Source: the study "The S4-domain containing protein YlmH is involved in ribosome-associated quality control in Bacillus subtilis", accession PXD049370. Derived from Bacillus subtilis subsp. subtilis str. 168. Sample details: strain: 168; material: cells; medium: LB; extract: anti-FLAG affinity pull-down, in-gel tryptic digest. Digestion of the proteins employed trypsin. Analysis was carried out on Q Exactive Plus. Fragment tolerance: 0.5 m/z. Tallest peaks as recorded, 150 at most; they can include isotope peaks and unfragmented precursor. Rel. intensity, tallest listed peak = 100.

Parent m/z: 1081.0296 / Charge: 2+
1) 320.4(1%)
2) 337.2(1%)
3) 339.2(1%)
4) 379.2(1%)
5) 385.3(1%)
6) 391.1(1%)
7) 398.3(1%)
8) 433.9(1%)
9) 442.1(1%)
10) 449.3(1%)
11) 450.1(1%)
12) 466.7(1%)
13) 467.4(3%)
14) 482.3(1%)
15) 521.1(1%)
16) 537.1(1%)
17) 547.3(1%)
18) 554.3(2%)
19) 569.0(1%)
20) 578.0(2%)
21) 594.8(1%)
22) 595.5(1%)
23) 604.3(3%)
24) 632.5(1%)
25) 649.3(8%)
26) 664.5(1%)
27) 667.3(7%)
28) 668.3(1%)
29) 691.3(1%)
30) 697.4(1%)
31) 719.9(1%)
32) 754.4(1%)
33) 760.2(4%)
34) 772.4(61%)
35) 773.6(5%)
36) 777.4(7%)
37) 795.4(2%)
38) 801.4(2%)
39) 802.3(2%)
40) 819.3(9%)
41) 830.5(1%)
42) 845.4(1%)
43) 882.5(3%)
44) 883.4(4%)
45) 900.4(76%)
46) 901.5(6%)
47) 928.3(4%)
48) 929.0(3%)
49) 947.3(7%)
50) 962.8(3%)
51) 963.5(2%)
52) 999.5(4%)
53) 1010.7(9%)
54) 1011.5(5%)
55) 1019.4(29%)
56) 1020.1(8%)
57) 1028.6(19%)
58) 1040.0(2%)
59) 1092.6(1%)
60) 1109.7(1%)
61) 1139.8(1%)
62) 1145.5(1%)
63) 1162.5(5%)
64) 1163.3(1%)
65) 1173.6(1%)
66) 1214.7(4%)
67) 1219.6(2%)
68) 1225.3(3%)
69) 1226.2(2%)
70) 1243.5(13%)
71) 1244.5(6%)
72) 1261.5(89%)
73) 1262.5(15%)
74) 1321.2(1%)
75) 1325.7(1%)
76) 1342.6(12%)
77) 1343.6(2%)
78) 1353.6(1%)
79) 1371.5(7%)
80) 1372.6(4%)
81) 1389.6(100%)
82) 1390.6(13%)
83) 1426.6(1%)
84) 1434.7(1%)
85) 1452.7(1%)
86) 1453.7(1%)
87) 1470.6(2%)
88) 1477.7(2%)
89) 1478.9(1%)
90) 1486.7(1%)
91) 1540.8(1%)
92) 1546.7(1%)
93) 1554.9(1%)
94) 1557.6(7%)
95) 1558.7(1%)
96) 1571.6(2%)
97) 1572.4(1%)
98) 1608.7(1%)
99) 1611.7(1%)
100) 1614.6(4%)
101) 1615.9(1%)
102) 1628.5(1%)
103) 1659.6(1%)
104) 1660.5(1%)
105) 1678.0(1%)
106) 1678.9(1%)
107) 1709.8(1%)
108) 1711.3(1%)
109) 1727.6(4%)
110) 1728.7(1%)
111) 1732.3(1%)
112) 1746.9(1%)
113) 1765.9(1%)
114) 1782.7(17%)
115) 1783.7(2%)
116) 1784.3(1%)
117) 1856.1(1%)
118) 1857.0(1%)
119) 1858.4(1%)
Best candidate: SYQPQSQQQSVQPQLQSIS
Certainty: 99%
Lower-ranked matches: n/a
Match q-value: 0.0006 | Cleavage: one end was not made by the enzyme
Interpreted peaks:
mz,ion
604.3,b5+
772.4,y7+
773.6,y7+ M+1
801.4,b7-H2O+
819.3,b7+
882.5,y8-H2O+
883.4,y8-NH3+
900.4,y8+
901.5,y8+ M+1
947.3,b8+
999.5,y9+
1028.6,y18-H2O++ or b18++
1162.5,b10+
1163.3,b10+ M+1
1214.7,y11+
1243.5,b11-H2O+
1261.5,b11+
1262.5,b11+ M+1
1342.6,y12+
1343.6,y12+ M+1
1371.5,b12-H2O+
1389.6,b12+
1390.6,b12+ M+1
1557.6,y14+
1558.7,y14+ M+1
1614.6,b14+
1782.7,y16+
1783.7,y16+ M+1